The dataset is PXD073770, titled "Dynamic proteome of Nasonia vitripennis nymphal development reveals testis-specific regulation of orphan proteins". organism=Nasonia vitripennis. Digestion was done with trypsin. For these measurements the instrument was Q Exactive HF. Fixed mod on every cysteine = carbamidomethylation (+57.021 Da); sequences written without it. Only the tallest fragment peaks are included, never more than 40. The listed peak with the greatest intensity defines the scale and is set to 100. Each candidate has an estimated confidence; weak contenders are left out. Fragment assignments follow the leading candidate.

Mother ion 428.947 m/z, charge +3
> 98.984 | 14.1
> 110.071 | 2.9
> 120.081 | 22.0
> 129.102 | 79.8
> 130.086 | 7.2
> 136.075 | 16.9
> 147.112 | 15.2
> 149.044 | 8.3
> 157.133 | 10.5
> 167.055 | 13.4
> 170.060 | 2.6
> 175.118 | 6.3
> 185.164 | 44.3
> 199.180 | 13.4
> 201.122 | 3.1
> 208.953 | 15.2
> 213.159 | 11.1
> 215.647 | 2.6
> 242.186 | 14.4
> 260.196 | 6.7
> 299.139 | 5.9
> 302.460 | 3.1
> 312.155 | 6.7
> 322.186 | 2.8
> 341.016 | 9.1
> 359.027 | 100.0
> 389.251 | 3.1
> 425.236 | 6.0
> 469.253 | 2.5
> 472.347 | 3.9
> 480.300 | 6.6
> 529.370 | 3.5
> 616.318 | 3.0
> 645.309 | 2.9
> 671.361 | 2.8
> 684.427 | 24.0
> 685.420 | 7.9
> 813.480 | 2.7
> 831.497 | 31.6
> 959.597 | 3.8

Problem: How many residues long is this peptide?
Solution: 11 residues long.

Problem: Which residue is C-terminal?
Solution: Lysine, written K.

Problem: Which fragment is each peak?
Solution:
147.112 y1 +K
260.196 y2 +L
472.347 y4 +VI
684.427 y6 +PD
831.497 y7 +F
959.597 y8 +K
480.300 y8²⁺
213.159 b2 +VL
813.480 b7
129.102 y1-H2O
130.086 y1-NH3
242.186 y2-H2O
185.164 a2
312.155 internal PDV
389.251 internal LKF
425.236 internal PDVI
120.081 immonium F

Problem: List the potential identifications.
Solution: VLLKFPDVILK [confident, 99%]

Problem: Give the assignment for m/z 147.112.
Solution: The peak at m/z 147.112 is assigned to y1, which represents the last residue (K), charge 1+.